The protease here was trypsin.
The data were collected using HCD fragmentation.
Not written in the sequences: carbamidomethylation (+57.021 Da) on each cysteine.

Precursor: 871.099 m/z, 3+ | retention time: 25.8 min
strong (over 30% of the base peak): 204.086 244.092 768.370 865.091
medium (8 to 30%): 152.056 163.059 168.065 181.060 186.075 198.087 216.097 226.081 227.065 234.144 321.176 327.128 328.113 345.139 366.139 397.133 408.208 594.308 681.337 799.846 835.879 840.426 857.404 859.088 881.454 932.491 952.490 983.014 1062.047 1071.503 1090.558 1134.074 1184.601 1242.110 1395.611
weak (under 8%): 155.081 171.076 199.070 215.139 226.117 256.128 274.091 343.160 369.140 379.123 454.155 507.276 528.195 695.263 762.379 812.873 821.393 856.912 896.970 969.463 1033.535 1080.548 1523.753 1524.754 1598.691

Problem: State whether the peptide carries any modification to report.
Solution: None.

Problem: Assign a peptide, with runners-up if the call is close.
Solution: QDTSGGTTALRPSASTQALSSSVSSSK (secure)

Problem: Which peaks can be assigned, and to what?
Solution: 234.144: y2 +SK; 321.176: y3 +S; 408.208: y4 +S; 507.276: y5 +V; 594.308: y6 +S; 681.337: y7 +S; 768.370: y8 +S; 881.454: y9 +L; 952.490: y10 +A; 1080.548: y11 +Q; 1523.753: y16; 762.379: y16^2; 840.426: y17^2 +R; 896.970: y18^2 +L; 932.491: y19^2 +A; 983.014: y20^2 +T; 1033.535: y21^2 +T; 1062.047: y22^2 +G; 1090.558: y23^2 +G; 1134.074: y24^2 +S; 1184.601: y25^2 +T; 1242.110: y26^2 +D; 244.092: b2 +QD; 345.139: b3 +T; 226.081: b2-18; 227.065: b2-17; 327.128: b3-18; 328.113: b3-17; 1071.503: b11-17; 821.393: b17-18^2; 856.912: b18-18^2; 857.404: b18-17^2; 216.097: a2; 865.091: p-18^3; 256.128: internal PSA; 343.160: internal PSAS; 1524.754: y16 iso1

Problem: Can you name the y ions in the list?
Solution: y2, y3, y4, y5, y6, y7, y8, y9, y10, y11, y16, y17, y18, y19, y20, y21, y22, y23, y24, y25 and y26.

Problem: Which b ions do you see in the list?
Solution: b2 and b3.

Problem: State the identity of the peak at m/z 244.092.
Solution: The peak at m/z 244.092 comes from b2, that is, the first 2 residues (QD), charge 1+.

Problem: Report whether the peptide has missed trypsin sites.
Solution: Zero.